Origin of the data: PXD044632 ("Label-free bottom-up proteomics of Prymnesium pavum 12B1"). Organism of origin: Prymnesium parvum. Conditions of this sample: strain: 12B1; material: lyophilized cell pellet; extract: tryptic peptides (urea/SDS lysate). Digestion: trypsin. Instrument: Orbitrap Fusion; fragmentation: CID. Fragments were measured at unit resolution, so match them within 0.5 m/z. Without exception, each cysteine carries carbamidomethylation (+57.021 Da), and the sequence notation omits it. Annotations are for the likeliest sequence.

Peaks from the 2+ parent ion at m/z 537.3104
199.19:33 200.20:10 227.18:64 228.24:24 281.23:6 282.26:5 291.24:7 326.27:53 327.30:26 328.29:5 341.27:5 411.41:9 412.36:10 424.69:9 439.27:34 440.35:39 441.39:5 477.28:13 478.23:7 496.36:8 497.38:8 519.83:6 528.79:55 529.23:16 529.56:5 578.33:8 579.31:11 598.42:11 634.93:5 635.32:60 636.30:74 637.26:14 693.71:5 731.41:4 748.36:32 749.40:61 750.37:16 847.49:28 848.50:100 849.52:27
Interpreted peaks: y3 +SGK (291.24), y5 +GE (477.28), y6 +T (578.33), y7 +G (635.32), y8 +L (748.36), y9 +V (847.49), b2 +LL (227.18), b3 +V (326.27), b4 +L (439.27), b5 +G (496.36), y8-NH3 (731.41), b6-H2O (579.31), a2 (199.19), a4 (411.41), precursor-H2O++ (528.79)
Likeliest peptide: LLVLGTGESGK (high, 99%)
Formula: C47H84N12O16 | Calculated monoisotopic mass: 1072.6128 Da | Bonds covered: 6 of 10 | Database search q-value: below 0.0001 | From protein: Uncharacterized protein (AB1Y20_019981, A0AB34JTT7) | Protein's organism: Prymnesium parvum | Neutral mass: 1072.606 Da